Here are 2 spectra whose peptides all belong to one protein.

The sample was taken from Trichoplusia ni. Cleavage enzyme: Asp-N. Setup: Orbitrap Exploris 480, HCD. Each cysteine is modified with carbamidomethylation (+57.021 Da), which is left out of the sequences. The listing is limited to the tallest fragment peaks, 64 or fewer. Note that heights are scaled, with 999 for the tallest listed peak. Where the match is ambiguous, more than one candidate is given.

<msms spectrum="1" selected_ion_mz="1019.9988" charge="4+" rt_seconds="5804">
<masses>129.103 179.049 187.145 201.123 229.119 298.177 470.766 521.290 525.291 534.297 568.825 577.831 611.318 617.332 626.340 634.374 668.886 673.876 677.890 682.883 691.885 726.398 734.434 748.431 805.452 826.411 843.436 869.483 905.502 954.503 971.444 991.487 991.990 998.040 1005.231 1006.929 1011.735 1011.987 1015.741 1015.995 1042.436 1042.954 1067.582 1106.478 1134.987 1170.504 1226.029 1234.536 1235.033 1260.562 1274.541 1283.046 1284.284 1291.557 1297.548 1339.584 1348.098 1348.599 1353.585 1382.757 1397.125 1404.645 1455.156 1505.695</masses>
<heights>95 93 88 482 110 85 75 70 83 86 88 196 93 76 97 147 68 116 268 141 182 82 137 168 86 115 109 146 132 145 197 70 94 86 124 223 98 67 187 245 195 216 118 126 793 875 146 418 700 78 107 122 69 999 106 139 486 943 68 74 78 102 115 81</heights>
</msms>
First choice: DLPERQSKITTLLNQAGQAYCICRSSDSSRFMIAC
Estimated confidence: probable
Labelled peaks: 179.049 [y_1]; 971.444 [y_8]; 1006.929 [y_16^2]; 1042.436 [y_17^2]; 1106.478 [y_18^2]; 1134.987 [y_19^2]; 1170.504 [y_20^2]; 1234.536 [y_21^2]; 1291.557 [y_22^2]; 1348.098 [y_23^2]; 1404.645 [y_24^2]; 1455.156 [y_25^2]; 1505.695 [y_26^2]; 229.119 [b_2]; 611.318 [b_5]; 826.411 [b_7]; 954.503 [b_8]; 1067.582 [b_9]; 534.297 [b_9^2]; 1382.757 [b_12]; 691.885 [b_12^2]; 748.431 [b_13^2]; 805.452 [b_14^2]; 869.483 [b_15^2]; 1226.029 [y_21-NH3^2]; 1283.046 [y_22-NH3^2]; 1339.584 [y_23-NH3^2]; 525.291 [b_9-H2O^2]; 626.340 [b_11-H2O^2]; 682.883 [b_12-H2O^2]; 201.123 [a_2]; 298.177 [a_3]; 1015.741 [parent-NH3^4]; 1015.995 [parent-NH3^4+i]; 1235.033 [y_21^2+i]; 1348.599 [y_23^2+i]

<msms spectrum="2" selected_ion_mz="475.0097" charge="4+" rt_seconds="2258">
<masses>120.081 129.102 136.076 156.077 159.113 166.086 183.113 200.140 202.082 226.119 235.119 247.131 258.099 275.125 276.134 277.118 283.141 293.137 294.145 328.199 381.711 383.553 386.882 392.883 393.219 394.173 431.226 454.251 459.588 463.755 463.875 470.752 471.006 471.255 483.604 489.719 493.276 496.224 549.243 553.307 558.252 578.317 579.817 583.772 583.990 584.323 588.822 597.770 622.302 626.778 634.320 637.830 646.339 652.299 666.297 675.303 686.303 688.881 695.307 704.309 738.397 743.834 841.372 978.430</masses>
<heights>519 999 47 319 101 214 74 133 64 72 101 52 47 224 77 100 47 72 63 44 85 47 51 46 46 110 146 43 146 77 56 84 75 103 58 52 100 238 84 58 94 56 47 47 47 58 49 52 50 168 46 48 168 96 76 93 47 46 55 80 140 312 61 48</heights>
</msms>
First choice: (+42.01)-GDKKYKQSKADIAKQF
Estimated confidence: confident
Labelled peaks: 166.086 [y_1]; 294.145 [y_2]; 493.276 [y_4]; 471.255 [b_4]; 634.320 [b_5]; 381.711 [b_6^2]; 553.307 [b_9^2]; 588.822 [b_10^2]; 392.883 [b_10^3]; 646.339 [b_11^2]; 431.226 [b_11^3]; 738.397 [b_13^2]; 276.134 [y_2-H2O]; 277.118 [y_2-NH3]; 579.817 [b_10-H2O^2]; 470.752 [parent-NH3^4]; 328.199 [int(AKQ)]; 120.081 [imm. F]; 136.076 [imm. Y]; 393.219 [b_10^3+i]; 471.006 [parent-NH3^4+i]

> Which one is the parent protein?
CXXC-type zinc finger protein 1 (LOC113498880, A0A7E5W2I5).

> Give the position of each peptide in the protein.
GDKKYKQSKADIAKQF (2-17), DLPERQSKITTLLNQAGQAYCICRSSDSSRFMIAC (18-52).

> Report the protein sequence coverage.
51 of 498 residues; coverage 10%.